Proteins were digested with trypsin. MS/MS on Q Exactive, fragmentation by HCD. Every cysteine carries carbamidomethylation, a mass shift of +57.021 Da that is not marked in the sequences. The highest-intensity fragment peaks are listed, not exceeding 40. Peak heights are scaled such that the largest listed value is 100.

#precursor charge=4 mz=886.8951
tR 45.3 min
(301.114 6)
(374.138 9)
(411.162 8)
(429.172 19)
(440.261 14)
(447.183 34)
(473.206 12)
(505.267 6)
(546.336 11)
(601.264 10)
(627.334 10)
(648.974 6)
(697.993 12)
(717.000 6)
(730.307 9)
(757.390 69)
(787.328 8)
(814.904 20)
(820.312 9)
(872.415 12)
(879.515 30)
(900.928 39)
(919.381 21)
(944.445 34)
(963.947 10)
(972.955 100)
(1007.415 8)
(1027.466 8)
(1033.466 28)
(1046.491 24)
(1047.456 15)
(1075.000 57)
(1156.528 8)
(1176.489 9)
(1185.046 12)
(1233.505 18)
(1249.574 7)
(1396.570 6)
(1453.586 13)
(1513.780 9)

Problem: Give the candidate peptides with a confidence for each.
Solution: SGSSQPM[Oxidation]EVQEGYGFGSGDDPYSSAEPHVSGVKR 90% or SGSSQP[Oxidation]MEVQEGYGFGSGDDPYSSAEPHVSGVKR 10%
The peaks do not settle the modification site.

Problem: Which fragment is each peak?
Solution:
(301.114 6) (b4-H2O)
(374.138 9) (PM[Oxidation]E internal)
(411.162 8) (?)
(429.172 19) (b5-H2O)
(440.261 14) (y8^2)
(447.183 34) (b5)
(473.206 12) (PM[Oxidation]EV internal)
(505.267 6) (y14^3)
(546.336 11) (y5)
(601.264 10) (PM[Oxidation]EVQ internal)
(627.334 10) (y12^2)
(648.974 6) (y19^3)
(697.993 12) (y20^3)
(717.000 6) (y21^3)
(730.307 9) (PM[Oxidation]EVQE internal)
(757.390 69) (y14^2)
(787.328 8) (?)
(814.904 20) (y15^2)
(820.312 9) (b8)
(872.415 12) (y16^2)
(879.515 30) (y8)
(900.928 39) (y17^2)
(919.381 21) (b9)
(944.445 34) (y18^2)
(963.947 10) (y19-H2O^2)
(972.955 100) (y19^2)
(1007.415 8) (?)
(1027.466 8) (?)
(1033.466 28) (y29^3)
(1046.491 24) (y20^2)
(1047.456 15) (?)
(1075.000 57) (y21^2)
(1156.528 8) (y22^2)
(1176.489 9) (b11)
(1185.046 12) (y23^2)
(1233.505 18) (b12)
(1249.574 7) (y24^2)
(1396.570 6) (b13)
(1453.586 13) (b14)
(1513.780 9) (y14)

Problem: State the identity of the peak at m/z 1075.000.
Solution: The signal at m/z 1075.000 is annotated y21^2: the last 21 residues (GFGSGDDPYSSAEPHVSGVKR), charge 2+.

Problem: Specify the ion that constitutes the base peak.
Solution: The signal at m/z 972.955 corresponds to y19^2, namely the last 19 residues (GSGDDPYSSAEPHVSGVKR), charge 2+.